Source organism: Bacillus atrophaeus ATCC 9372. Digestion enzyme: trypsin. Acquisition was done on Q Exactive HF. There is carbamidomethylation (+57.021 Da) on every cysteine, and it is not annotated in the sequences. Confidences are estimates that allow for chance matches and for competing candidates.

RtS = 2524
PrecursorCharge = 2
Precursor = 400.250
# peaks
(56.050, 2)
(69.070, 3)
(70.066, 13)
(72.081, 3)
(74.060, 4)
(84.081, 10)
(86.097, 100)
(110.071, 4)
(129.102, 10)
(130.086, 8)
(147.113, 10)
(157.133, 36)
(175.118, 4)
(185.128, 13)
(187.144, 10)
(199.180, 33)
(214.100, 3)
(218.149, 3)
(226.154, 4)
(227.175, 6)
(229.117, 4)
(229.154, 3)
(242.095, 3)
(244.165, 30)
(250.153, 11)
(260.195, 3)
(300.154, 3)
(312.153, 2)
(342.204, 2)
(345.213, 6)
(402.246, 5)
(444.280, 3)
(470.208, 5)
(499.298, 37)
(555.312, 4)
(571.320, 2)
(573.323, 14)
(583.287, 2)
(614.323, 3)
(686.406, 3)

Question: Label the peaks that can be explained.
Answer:
ion	m/z
immonium P	70.066
immonium V	72.081
immonium T	74.060
immonium K-NH3	84.081
immonium L/I	86.097
y1-H2O	129.102
y1-NH3	130.086
y1	147.113
a2	199.180
y2-H2O	226.154
b2	227.175
int. EV	229.117
y2	244.165
int. IEV	342.204
y3	345.213
y4	444.280
y5-H2O	555.312
y5	573.323
y6	686.406

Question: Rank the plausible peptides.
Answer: IIEVTPK
Certainty: confident, 99%

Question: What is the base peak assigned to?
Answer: Peak m/z 86.097 -> immonium L/I: the immonium ion of leucine or isoleucine.

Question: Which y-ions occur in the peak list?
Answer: y1, y2, y3, y4, y5 and y6.

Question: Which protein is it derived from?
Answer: ABC efflux transporter ATP-binding protein (BATR1942_04980, A0ABN3Z7D6), residues 506 to 512.